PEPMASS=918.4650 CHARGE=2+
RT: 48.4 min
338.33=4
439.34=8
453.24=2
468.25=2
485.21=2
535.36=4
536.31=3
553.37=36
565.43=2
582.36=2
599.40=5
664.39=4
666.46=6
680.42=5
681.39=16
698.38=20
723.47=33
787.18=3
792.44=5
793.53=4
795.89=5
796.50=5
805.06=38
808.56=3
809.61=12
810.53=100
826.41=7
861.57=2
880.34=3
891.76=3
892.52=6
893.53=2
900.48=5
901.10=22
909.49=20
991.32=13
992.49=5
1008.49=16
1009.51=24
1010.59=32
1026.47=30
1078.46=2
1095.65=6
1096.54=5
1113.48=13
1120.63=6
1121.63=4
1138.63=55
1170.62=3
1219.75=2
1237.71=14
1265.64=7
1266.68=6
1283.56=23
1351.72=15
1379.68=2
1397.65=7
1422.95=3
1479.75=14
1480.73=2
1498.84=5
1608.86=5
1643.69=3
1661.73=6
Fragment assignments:
mz,ion
338.33,y2 +YR
439.34,y3 +T
553.37,y4 +N
666.46,y5 +L
723.47,y6 +G
810.53,y7 +S
1010.59,y9 +TV
1138.63,y10 +Q
1237.71,y11 +V
1351.72,y12 +N
1422.95,y13 +A
1479.75,y14 +G
1608.86,y15 +E
805.06,y15^2
861.57,y16^2 +I
485.21,b5
599.40,b6 +N
698.38,b7 +V
826.41,b8 +Q
1026.47,b10 +TV
1113.48,b11 +S
1170.62,b12 +G
1283.56,b13 +L
1397.65,b14 +N
1498.84,b15 +T
1661.73,b16 +Y
535.36,y4-H2O
792.44,y7-H2O
892.52,y8-NH3
1120.63,y10-H2O
1219.75,y11-H2O
468.25,b5-NH3
582.36,b6-NH3
680.42,b7-H2O
681.39,b7-NH3
808.56,b8-H2O
809.61,b8-NH3
1008.49,b10-H2O
1009.51,b10-NH3
1095.65,b11-H2O
1265.64,b13-H2O
1379.68,b14-H2O
1643.69,b16-H2O
893.53,y8-NH3+i
ID: NIEGANVQTVSGLNTYR [very strong]
Modified residues: none | Precursor error: -1.0 ppm | Protein: Large ribosomal subunit protein uL4 (rplD, Q8A477) | Taxon: Bacteroides thetaiotaomicron | Observed mass: 1834.915 Da

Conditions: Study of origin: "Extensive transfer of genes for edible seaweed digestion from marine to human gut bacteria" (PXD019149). The sample material stems from Bacteroides thetaiotaomicron. Bacteroides thetaiotaomicron strain 3731 was grown on seaweed-derived carrageenan or galactose as the sole carbon source, in triplicate. Soluble, secreted and membrane proteomes were enriched and analysed by LC-MS/MS to find proteins used in seaweed polysaccharide degradation. Digested with trypsin. The instrument in this experiment was LTQ Orbitrap Classic; ions were fragmented by CID. Fragment tolerance: 0.5 m/z.